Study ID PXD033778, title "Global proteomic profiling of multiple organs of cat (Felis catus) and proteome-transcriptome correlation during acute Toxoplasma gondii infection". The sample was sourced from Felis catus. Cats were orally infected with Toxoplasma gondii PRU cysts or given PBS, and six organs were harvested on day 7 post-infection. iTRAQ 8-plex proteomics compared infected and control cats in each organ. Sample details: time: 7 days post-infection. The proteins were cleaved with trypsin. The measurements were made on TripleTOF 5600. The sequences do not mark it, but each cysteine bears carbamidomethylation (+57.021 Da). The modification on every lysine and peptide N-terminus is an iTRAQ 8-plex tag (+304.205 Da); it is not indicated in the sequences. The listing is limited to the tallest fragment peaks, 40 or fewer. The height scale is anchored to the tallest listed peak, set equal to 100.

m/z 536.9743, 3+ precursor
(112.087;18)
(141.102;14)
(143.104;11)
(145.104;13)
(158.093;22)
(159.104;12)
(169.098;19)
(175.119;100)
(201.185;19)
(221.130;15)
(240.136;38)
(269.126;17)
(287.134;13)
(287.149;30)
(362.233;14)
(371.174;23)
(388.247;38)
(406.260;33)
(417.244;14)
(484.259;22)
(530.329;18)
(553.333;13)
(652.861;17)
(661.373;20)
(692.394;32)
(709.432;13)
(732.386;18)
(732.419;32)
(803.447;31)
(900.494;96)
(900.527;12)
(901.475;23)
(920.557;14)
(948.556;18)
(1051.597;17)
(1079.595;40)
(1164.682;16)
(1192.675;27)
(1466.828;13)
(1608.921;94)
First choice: TFRPAAMLIER 99%
Mods: only the fixed ones
Calculated mass: 1607.9124 Da
Precursor mass error: -7.1 ppm
Explained intensity: 76%
Bond coverage: 9 of 10
Order not fixed by the main ion series: I9-E10
Peak annotations: 175.119 y1+; 417.244 y3+; 530.329 y4+; 661.373 y5+; 732.419 y6+; 803.447 y7+; 900.494 y8+; 406.260 b1+; 553.333 b2+; 709.432 b3+; 948.556 b6+; 1079.595 b7+; 1192.675 b8+; 158.093 y1-NH3+; 287.134 y2-NH3+; 692.394 b3-NH3+; 920.557 a6+; 1051.597 a7+; 1164.682 a8+; 1608.921 p+; 141.102 internal PA-CO; 169.098 internal PA; 240.136 internal PAA; 371.174 internal PAAM; 484.259 internal PAAML; 112.087 imm. R-NH3